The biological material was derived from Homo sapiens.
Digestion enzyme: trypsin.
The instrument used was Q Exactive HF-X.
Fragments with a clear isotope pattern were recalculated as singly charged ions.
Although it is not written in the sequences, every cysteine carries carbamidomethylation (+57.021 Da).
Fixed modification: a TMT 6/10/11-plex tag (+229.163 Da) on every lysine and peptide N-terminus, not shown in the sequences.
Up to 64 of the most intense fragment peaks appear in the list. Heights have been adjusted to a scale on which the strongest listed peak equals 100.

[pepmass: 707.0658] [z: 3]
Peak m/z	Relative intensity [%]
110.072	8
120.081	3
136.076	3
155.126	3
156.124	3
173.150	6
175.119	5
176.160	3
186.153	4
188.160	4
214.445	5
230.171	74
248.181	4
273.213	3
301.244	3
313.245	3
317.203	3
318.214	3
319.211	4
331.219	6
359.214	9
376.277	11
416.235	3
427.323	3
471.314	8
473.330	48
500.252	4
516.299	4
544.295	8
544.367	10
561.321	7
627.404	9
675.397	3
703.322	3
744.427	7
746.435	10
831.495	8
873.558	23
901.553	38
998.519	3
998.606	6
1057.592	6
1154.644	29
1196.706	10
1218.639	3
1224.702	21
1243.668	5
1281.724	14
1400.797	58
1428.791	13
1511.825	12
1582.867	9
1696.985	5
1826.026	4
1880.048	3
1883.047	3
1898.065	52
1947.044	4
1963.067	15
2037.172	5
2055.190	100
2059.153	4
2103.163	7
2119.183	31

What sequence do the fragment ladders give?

The precursor is at m/z 707.0658, its charge is 3+, and its neutral mass is 2118.176 Da.

y ladder, starting at 19.018 for water plus a proton, read from the C-terminus:
y1 376.277: +357.259 = K(+229.16)
y2 473.330: +97.053 = P
y3 544.367: +71.037 = A
y? 1218.639: +674.272 = a stretch that the mass alone does not identify
From the last y ion up to MH+: 900.54 = a stretch that the mass alone does not identify

b-ion ladder, read starting at the N-terminus, from a single proton (1.007):
b1 359.214: +358.207 = E with the terminal +229.16
b2 416.235: +57.021 = G
b3 544.295: +128.060 = Q
b4 901.553: +357.258 = K(+229.16)
b5 998.606: +97.053 = P
b7 1224.702: +226.096 = possibly E + P
b8 1281.724: +57.022 = G
b9 1428.791: +147.067 = F

b 1428.791 plus y 544.367 differs from the neutral mass plus two protons by 147.03 = M(+15.99)

What the steps support is EGQKP{226.096}GFM[Oxidation]APK; they leave the rest open.

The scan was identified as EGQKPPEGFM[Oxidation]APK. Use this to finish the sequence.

PE accounts for the 226.096 gap (calc. 226.095).
Its calculated mass is 2118.175 Da, and the precursor gives 2118.176.

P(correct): 99%
What each peak is: y1+ = 376.277, y2+ = 473.330, y3+ = 544.367, y9+ = 1218.639, b1+ = 359.214, b2+ = 416.235, b3+ = 544.295, b4+ = 901.553, b5+ = 998.606, b7+ = 1224.702, b8+ = 1281.724, b9+ = 1428.791, y4-CH4SO+ = 627.404, y6-CH4SO+ = 831.495, y8-CH4SO+ = 1057.592, y9-CH4SO+ = 1154.644, y12-CH4SO+ = 1696.985, b10-CH4SO+ = 1511.825, b11-CH4SO+ = 1582.867, a1+ = 331.219, a3+ = 516.299, a4+ = 873.558, a7+ = 1196.706, a9+ = 1400.797, parent+ = 2119.183, imm F = 120.081, tag ion = 230.171